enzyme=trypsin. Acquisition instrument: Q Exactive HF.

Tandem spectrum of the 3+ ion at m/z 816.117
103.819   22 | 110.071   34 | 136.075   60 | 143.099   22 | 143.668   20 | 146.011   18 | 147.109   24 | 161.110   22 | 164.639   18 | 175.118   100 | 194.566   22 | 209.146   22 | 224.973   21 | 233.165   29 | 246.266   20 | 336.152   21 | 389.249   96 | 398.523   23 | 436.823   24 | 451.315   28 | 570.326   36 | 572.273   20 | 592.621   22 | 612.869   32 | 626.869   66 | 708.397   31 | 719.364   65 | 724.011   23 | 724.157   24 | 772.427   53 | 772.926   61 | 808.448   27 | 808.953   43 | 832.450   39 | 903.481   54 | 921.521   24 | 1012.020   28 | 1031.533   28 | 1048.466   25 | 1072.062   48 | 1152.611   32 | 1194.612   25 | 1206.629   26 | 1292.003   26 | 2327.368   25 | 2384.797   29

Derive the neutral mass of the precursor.
A neutral mass of 2445.329 Da follows from (m/z − 1.00728) × 3.

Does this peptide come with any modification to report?
Yes, it carries an iTRAQ 8-plex tag on the N-terminus.

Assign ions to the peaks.
imm(Y) 136.075
y1 175.118
y3 389.249
b7 2+ 570.326
b8 2+ 626.869
b9 2+ 708.397
y6 719.364
b10 2+ 772.427
b10 2+ isotope 772.926
y7 832.450
y8 903.481
b13 2+ 921.521
y9 1031.533
y10 1194.612

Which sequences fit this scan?
(itraq8)-FLRPYGTIYQAINTDTLR (very high)

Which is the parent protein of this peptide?
Plastid lipid-associated protein/fibrillin conserved domain-containing protein (CFC21_060352, A0A9R1GSC0), residues 161 to 178; number of other genes with the same peptide: 1.

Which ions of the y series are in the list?
y1, y3, y6, y7, y8, y9 and y10.